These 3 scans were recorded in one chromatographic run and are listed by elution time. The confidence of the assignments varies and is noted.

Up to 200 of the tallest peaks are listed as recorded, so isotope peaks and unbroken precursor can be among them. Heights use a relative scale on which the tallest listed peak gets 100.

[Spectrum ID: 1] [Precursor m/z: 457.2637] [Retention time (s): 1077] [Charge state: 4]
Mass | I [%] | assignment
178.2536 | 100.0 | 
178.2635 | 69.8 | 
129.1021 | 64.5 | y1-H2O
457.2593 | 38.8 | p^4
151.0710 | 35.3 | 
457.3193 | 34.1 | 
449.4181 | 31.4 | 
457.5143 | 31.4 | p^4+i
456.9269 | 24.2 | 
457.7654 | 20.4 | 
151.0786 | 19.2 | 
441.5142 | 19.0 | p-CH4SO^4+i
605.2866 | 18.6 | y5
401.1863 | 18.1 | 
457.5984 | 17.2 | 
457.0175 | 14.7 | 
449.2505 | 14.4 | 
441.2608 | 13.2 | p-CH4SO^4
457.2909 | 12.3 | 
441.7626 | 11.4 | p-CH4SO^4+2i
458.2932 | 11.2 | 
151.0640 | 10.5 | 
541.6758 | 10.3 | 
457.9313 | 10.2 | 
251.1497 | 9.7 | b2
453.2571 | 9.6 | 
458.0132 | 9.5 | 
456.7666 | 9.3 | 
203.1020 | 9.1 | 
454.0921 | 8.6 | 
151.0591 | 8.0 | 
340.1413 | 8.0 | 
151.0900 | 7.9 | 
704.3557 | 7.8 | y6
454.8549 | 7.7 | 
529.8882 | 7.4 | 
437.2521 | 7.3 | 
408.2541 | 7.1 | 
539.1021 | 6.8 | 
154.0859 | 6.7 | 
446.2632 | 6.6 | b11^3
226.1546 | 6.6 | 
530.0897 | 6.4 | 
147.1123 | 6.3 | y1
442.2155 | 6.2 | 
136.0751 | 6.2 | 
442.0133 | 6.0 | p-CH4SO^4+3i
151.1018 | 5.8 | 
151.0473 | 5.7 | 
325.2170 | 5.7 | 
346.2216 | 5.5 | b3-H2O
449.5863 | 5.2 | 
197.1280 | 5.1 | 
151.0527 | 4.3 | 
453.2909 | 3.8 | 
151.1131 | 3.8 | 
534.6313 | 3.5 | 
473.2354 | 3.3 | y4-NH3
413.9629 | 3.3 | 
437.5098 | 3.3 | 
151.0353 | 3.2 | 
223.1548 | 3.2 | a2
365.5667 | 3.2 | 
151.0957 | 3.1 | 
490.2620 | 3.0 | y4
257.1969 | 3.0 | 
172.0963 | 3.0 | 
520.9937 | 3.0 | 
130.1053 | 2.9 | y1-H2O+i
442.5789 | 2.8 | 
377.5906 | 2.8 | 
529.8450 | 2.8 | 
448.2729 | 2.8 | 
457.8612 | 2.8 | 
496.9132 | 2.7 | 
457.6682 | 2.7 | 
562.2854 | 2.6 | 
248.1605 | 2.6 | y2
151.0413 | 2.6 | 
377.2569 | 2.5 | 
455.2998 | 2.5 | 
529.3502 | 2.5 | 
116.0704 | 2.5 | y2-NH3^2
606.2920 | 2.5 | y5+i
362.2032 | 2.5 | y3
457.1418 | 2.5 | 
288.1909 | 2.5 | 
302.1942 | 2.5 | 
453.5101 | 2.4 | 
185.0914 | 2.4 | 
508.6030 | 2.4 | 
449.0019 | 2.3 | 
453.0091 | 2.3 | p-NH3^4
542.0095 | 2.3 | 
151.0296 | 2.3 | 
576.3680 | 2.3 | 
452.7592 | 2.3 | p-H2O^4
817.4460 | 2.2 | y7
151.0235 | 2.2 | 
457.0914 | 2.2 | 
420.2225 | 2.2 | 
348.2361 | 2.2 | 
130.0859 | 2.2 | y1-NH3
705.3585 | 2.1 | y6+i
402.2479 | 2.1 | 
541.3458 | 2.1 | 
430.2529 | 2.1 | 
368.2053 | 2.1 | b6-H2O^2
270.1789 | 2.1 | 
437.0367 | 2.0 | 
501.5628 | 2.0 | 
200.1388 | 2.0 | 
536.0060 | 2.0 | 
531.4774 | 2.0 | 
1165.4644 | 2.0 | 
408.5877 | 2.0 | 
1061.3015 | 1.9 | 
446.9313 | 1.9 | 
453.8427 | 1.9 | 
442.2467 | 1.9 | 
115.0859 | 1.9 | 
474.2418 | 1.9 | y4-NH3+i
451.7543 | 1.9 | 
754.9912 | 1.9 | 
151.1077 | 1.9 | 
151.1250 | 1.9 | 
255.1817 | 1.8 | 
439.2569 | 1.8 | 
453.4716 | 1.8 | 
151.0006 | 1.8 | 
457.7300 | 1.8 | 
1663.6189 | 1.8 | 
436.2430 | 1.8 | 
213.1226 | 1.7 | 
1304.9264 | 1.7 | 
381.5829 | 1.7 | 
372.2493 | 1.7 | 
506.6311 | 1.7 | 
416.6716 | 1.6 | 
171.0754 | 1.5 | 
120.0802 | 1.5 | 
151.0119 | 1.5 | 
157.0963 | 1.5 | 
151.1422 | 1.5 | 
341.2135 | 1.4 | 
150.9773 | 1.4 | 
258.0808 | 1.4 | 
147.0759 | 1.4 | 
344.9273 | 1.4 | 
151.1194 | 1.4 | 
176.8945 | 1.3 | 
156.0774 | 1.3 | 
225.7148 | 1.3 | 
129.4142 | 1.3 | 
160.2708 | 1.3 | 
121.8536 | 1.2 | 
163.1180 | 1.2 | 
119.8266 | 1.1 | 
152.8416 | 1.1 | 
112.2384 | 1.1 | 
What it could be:
  HLLKNM[+15.9949]KKIVDQNTK 90%
Chemical formula: C79H140N24O23S
Calculated monoisotopic mass: 1825.0244 Da
Intensity explained: 25%
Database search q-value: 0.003
Species: Homo sapiens
Residues whose order the peaks leave open: H1-L2, L3-K8

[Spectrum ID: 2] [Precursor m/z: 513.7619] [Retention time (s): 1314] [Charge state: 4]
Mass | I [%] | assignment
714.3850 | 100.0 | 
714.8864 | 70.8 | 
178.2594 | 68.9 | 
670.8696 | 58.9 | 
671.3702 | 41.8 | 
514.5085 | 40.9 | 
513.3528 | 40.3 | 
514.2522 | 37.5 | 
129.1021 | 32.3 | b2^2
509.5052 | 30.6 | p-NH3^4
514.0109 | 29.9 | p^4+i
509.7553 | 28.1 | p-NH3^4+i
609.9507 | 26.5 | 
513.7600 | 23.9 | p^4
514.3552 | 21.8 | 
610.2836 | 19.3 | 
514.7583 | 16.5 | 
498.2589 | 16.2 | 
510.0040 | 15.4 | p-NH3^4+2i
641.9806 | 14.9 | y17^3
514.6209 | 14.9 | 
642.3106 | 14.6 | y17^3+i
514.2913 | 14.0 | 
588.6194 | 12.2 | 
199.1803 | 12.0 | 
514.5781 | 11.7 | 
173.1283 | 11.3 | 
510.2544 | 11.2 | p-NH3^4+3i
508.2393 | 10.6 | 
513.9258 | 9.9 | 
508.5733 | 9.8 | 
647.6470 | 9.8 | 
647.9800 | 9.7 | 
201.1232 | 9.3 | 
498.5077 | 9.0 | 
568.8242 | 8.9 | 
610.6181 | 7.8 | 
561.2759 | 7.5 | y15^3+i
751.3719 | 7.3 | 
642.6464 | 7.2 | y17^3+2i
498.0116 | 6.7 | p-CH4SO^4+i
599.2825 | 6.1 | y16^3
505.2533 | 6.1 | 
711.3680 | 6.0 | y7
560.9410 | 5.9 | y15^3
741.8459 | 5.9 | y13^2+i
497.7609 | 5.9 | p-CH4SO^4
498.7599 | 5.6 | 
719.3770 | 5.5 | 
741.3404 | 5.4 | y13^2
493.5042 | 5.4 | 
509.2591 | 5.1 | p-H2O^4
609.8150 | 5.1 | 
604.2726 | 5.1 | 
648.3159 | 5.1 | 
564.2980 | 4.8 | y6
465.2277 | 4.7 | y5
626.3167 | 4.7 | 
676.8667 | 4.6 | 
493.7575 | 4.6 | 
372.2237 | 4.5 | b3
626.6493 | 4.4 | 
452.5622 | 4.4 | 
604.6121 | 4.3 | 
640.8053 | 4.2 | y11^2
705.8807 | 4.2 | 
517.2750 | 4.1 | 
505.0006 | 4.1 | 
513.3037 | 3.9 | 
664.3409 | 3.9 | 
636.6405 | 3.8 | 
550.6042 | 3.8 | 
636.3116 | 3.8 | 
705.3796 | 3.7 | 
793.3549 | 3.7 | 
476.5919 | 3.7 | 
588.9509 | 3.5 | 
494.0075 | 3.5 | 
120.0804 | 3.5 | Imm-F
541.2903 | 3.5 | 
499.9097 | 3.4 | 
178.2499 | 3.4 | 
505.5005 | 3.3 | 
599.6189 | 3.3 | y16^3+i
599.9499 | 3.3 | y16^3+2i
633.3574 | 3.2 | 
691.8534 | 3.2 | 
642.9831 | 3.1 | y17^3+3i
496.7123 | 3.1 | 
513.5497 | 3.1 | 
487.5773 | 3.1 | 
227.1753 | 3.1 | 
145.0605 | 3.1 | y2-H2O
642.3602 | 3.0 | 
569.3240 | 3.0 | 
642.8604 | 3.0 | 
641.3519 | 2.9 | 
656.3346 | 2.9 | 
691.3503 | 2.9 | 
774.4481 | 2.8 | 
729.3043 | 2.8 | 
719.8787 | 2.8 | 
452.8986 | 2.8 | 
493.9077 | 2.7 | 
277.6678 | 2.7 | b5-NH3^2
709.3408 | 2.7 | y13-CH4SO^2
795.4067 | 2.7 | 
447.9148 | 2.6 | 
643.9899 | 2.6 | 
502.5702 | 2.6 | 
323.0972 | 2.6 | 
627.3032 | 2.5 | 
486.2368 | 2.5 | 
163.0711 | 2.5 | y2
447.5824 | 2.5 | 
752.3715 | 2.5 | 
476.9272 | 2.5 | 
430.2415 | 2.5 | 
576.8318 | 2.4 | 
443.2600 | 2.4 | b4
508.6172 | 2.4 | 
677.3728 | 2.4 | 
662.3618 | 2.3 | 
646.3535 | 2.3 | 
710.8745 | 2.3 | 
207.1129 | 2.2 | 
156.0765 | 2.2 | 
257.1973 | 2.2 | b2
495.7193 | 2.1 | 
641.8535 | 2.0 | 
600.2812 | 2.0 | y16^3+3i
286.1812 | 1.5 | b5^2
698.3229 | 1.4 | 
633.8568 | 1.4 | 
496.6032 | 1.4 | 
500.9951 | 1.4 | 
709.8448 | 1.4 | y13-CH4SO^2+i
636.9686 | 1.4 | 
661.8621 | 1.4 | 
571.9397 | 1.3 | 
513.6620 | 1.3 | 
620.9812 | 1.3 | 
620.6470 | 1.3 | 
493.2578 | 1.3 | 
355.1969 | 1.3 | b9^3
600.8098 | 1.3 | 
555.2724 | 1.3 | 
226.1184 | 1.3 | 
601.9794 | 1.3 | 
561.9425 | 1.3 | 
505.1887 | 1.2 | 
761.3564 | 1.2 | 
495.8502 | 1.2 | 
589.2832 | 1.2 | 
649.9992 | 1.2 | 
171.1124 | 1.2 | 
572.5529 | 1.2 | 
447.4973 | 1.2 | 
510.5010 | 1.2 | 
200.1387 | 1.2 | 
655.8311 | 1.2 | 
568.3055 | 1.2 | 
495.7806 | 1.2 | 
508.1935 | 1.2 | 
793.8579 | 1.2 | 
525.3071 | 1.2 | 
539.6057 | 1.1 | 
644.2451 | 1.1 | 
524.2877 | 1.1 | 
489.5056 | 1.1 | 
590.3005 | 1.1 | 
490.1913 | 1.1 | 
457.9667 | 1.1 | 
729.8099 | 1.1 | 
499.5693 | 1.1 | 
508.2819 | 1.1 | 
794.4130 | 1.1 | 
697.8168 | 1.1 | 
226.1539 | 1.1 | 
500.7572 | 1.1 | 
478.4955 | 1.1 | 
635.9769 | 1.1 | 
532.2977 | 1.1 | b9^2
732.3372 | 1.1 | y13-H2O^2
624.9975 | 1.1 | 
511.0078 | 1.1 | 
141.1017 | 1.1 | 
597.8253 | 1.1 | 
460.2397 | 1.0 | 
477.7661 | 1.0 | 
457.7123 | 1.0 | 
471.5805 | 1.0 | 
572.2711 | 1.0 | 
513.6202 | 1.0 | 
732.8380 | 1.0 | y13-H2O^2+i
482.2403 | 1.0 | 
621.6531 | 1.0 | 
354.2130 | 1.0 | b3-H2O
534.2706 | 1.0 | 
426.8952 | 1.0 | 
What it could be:
  KKDAKSNYKMM[+15.9949]FVKSSGS 50%
  KKDAKSNYKM[+15.9949]MFVKSSGS 50%
Species: Homo sapiens

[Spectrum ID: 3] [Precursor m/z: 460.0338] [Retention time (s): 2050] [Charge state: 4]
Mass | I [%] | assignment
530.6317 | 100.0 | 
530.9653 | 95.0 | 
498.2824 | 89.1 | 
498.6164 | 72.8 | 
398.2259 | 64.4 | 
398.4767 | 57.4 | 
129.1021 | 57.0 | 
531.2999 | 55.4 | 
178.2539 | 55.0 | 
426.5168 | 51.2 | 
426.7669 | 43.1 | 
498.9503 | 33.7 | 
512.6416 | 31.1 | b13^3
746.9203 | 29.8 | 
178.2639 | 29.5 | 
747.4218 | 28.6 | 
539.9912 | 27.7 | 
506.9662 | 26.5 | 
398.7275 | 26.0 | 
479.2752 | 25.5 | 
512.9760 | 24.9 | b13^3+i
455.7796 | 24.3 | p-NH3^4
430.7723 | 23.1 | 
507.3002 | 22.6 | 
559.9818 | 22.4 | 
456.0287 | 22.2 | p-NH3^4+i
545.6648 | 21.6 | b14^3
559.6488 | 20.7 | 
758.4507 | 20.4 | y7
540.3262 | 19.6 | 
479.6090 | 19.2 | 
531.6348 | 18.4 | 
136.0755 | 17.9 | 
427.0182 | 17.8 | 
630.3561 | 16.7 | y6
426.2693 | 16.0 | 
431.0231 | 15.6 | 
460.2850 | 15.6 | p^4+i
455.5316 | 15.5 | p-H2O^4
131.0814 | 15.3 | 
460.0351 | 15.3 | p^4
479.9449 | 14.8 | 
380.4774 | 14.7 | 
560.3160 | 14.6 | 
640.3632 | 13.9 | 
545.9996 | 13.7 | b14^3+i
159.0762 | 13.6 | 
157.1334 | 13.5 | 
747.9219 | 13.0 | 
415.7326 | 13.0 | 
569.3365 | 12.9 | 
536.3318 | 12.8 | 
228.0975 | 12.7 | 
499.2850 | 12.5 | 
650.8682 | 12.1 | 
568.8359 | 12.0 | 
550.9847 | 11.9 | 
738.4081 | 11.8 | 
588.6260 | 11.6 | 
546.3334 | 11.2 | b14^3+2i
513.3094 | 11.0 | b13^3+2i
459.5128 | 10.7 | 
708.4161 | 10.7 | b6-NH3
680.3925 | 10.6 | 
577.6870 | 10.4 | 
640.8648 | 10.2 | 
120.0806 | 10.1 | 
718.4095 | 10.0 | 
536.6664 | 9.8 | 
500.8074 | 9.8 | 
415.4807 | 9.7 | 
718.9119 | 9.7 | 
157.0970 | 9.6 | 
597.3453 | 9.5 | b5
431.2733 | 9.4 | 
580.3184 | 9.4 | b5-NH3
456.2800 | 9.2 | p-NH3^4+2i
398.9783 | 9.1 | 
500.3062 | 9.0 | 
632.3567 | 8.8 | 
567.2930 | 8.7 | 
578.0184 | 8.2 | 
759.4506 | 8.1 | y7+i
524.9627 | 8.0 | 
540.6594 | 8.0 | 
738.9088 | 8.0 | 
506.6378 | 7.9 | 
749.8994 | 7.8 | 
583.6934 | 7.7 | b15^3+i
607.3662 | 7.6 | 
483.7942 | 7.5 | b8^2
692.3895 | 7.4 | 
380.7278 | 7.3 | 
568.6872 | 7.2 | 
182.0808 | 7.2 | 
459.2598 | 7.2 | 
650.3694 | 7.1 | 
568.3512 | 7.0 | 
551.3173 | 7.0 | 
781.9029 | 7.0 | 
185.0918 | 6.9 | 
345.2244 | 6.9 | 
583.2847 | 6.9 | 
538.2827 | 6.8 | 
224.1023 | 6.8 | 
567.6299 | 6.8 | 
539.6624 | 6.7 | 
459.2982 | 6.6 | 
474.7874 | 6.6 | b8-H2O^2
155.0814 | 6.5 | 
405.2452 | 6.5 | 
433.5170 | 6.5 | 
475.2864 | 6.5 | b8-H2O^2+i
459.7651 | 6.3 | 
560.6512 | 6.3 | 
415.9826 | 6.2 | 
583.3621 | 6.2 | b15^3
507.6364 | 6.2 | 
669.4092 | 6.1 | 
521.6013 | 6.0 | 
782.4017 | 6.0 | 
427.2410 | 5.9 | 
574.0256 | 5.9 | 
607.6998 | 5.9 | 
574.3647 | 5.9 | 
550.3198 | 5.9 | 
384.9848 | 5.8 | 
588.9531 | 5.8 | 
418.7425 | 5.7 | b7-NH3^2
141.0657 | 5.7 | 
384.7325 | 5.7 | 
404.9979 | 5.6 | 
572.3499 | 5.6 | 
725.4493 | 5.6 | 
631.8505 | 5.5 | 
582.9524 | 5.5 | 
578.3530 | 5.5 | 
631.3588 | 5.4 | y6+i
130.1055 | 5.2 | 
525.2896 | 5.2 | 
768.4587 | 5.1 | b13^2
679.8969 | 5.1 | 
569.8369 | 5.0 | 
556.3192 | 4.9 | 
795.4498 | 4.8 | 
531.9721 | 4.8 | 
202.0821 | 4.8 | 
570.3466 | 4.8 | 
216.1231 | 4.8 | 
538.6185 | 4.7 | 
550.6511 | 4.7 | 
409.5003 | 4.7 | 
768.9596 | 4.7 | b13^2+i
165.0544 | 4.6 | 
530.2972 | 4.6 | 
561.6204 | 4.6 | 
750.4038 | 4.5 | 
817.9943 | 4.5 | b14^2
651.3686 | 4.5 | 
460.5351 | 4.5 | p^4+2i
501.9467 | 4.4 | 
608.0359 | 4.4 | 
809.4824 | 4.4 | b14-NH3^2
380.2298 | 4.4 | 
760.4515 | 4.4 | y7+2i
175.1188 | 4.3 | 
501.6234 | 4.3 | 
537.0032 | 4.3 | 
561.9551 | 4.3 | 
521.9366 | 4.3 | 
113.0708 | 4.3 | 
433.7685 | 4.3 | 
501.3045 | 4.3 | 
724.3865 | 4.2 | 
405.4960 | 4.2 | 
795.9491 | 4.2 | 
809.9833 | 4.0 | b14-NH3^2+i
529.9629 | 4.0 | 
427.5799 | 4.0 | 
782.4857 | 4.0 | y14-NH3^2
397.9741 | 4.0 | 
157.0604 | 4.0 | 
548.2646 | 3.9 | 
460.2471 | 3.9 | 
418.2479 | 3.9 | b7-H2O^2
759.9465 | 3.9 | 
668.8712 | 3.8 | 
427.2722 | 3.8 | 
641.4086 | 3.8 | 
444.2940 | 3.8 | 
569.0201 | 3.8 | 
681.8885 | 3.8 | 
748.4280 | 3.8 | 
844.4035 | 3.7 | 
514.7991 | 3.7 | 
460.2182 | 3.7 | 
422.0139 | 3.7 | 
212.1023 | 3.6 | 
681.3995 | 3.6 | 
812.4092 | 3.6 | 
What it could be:
  QQRAIKQIIKGRDVIA 90%
Chemical formula: C80H145N27O22
Calculated monoisotopic mass: 1836.1057 Da
Intensity explained: 15%
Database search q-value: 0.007
Species: Homo sapiens
Residues whose order the peaks leave open: Q1-I5, K6-I8, G11-D13

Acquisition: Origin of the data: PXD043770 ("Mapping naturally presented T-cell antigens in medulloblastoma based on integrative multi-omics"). Biological source: Homo sapiens. The sample: material: brain tumor tissue; clinical group: medulloblastoma; extract: HLA class II immunoprecipitation (Tü39 and L243). A protease was not used on the sample before the peptides were measured. The measurements used Orbitrap Fusion Lumos as the mass spectrometer and HCD for fragmentation.